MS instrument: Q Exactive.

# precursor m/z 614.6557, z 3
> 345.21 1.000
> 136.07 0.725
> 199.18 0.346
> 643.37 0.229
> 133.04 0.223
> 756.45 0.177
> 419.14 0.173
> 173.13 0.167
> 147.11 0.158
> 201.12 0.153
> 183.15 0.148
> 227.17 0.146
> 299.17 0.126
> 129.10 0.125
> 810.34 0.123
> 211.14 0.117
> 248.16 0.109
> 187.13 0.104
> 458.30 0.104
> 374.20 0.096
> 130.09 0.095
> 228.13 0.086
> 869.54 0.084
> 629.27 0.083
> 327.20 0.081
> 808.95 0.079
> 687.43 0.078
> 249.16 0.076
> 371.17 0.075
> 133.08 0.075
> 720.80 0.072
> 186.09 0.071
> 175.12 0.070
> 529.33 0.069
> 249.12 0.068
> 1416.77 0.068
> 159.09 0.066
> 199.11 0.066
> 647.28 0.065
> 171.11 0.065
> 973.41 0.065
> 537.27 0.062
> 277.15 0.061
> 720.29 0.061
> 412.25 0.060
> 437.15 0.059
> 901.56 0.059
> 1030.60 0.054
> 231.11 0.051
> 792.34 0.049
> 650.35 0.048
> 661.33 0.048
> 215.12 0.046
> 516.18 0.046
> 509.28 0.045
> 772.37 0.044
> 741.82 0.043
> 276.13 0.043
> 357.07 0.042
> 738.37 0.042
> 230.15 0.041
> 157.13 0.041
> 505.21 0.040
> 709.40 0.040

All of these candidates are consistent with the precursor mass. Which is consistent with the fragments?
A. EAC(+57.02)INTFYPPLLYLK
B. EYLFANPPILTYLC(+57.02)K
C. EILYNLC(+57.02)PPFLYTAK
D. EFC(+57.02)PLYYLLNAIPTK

EFC(+57.02)PLYYLLNAIPTK (D). Series b and y, matched ions: 1 for A, 2 for B, 1 for C and 12 for D.

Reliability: confident, 99%
Peak labels: 129.10 is y1-H2O, 130.09 is y1-NH3, 133.04 is immonium C(cam), 136.07 is immonium Y, 147.11 is y1, 171.11 is int PT-CO, 183.15 is int PL-CO, 186.09 is int NA, 199.11 is int PT, 199.18 is int LL-CO, 211.14 is int PL, 227.17 is int LL, 228.13 is int LN, 230.15 is y2-H2O, 248.16 is y2, 249.12 is a2, 249.16 is int LY-CO, 277.15 is int LY, 299.17 is int LNA, 327.20 is y3-H2O, 345.21 is y3, 371.17 is int C(+57.02)PL, 374.20 is int PLY, 412.25 is int LLNA, 419.14 is b3-H2O, 437.15 is b3, 458.30 is y4, 516.18 is b4-H2O, 529.33 is y5, 537.27 is int PLYY, 629.27 is b5-H2O, 643.37 is y6, 647.28 is b5, 650.35 is int PLYYL, 756.45 is y7, 792.34 is b6-H2O, 810.34 is b6, 869.54 is y8, 973.41 is b7